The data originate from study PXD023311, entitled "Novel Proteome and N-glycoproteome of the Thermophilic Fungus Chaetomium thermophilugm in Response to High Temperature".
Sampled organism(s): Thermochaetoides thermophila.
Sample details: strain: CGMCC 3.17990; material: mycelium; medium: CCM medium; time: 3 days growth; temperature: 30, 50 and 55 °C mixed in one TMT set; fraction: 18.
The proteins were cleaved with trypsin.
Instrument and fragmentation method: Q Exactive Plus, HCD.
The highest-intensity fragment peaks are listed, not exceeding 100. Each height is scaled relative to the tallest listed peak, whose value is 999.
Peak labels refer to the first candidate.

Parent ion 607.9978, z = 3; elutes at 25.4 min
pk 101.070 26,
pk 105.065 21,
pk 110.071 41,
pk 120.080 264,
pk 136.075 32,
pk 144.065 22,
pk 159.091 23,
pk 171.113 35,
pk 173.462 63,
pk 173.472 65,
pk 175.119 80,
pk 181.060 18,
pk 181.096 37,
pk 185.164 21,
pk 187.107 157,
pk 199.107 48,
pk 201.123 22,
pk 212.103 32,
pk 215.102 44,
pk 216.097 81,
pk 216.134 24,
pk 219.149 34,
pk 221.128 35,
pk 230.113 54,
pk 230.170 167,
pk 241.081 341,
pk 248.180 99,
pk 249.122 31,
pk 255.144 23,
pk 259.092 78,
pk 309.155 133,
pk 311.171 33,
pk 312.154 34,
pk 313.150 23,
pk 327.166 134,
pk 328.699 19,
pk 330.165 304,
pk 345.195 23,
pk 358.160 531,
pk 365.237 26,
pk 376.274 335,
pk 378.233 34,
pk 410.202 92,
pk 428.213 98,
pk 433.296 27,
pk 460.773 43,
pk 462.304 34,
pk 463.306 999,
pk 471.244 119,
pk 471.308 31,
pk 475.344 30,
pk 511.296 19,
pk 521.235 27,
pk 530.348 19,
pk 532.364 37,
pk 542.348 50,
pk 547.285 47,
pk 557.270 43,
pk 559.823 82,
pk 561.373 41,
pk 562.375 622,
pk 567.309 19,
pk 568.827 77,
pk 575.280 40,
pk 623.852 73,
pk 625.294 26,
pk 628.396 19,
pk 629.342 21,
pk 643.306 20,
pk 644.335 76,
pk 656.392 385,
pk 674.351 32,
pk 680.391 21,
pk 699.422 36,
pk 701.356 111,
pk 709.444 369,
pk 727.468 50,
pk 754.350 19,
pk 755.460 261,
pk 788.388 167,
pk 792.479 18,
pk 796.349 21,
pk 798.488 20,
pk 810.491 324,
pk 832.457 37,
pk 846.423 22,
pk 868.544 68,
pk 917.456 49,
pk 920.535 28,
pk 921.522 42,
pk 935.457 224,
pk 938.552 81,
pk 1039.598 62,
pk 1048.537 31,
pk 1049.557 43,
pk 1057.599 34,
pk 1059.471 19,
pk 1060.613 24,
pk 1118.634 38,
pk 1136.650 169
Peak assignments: 376.27 y1 | 463.31 y2 | 562.38 y3 | 709.44 y4 | 810.49 y5 | 938.55 y6 | 1039.60 y7 | 1136.65 y8 | 568.83 y8^2 | 144.07 b1 | 259.09 b2 | 358.16 b3 | 471.24 b4 | 792.48 y5-H2O | 920.54 y6-H2O | 921.52 y6-NH3 | 460.77 y6-H2O^2 | 511.30 y7-H2O^2 | 1118.63 y8-H2O | 559.82 y8-H2O^2 | 623.85 y9-H2O^2 | 241.08 b2-H2O | 330.17 a3 | 171.11 int PT-CO | 181.10 int PT-H2O | 187.11 int VS | 199.11 int PT | 201.12 int IS | 212.10 int TQ-H2O | 215.10 int DV | 216.10 int SQ | 221.13 int TF-CO | 230.11 int TQ | 249.12 int TF | 309.16 int QPT-H2O | 313.15 int SQP | 327.17 int QPT | 428.21 int PTQT | 575.28 int PTQTF | 674.35 int PTQTFV | 101.07 immonium Q | 120.08 immonium F | 230.17 tag ion
Leading candidate: (+42.01)-TDVISQPTQTFVSK(+229.16), firm
Modified residues: acetylation on the N-terminus and a TMT 6/10/11-plex tag on K14 | Formula: C78[13C]4H133N18[15N]O27 | Monoisotopic mass: 1820.9723 Da | Precursor mass error: -0.4 ppm | Bonds covered: 12 of 13 | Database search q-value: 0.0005 | Protein: Cystathionine beta-synthase-like protein (CTHT_0053420, G0SDY2) | Residues: 2-15 | Taxon: Chaetomium thermophilum